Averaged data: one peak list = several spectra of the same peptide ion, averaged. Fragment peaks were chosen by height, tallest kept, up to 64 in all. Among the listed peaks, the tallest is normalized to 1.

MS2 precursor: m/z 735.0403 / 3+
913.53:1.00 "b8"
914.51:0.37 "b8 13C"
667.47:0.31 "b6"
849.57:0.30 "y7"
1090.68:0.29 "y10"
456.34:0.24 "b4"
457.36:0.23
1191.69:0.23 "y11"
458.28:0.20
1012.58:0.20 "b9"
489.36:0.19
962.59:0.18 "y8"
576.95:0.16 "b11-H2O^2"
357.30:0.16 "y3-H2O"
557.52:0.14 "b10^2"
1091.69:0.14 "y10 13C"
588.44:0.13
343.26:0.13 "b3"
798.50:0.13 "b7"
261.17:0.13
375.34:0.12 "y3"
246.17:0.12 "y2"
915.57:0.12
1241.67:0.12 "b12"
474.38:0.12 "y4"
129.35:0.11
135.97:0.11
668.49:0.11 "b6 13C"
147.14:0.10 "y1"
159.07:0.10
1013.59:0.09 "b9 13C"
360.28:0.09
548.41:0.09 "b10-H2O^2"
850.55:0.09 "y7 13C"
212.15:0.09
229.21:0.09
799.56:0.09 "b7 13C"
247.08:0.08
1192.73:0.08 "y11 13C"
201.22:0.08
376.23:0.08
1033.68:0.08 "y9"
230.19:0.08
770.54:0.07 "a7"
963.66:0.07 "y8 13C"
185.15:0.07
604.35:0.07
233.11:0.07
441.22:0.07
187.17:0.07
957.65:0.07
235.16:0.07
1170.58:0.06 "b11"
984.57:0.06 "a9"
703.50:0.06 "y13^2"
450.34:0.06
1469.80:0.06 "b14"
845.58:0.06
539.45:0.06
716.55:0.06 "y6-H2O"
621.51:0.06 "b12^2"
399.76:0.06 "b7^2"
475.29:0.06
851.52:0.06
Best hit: ARDLPNMDVTGALDPYVEVK (99%)
Modifications: none
Elemental formula: C96H155N25O32S
Calculated monoisotopic mass: 2202.0991 Da
Bonds covered: 15 of 19
Order taken from the database: A1-D3, P5-N6, P15-Y16

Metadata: Material from Zea mays was analysed. Fragmentation type: HCD. Fragment m/z values are accurate only to about 0.5.